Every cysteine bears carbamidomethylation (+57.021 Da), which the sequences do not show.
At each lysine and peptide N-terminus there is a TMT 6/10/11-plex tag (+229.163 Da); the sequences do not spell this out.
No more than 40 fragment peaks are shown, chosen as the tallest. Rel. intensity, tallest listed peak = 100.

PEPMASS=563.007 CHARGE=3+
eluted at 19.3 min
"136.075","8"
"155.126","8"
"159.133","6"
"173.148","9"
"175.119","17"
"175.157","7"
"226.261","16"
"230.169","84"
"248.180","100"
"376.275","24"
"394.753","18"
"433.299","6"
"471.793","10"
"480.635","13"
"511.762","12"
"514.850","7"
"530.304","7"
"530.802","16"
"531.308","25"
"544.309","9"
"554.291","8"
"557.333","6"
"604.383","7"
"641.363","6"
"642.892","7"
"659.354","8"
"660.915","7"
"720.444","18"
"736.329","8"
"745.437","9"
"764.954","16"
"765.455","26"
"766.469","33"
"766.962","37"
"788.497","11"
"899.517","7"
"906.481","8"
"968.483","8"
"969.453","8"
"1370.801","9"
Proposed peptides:
#1 SKNPGPSQGK | 0.99
Calculated mass: 1686.0033 Da; Intensity explained: 28%; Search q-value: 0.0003; Source protein: Transcriptional regulator ATRX (ATRX, P46100); Species: Homo sapiens; Neutral mass: 1685.999 Da
Peak identities: 230.169 -> tag ion | 376.275 -> y1+ | 394.753 -> b3++ | 433.299 -> y2+ | 471.793 -> b5++ | 557.333 -> precursor-NH3+++ | 745.437 -> y5+ | 788.497 -> b3+ | 899.517 -> y7+ | 1370.801 -> y9+

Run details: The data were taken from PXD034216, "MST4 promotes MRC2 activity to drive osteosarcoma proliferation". Taxon: Homo sapiens. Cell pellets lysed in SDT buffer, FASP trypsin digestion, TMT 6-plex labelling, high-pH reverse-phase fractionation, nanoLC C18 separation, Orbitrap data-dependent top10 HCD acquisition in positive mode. Recorded for this sample: strain: SaOS-2; material: osteosarcoma cells; tmt mix: MST4 overexpression and empty vector control, three replicates each. The proteins underwent trypsin digestion. Acquisition: HCD on Orbitrap Fusion.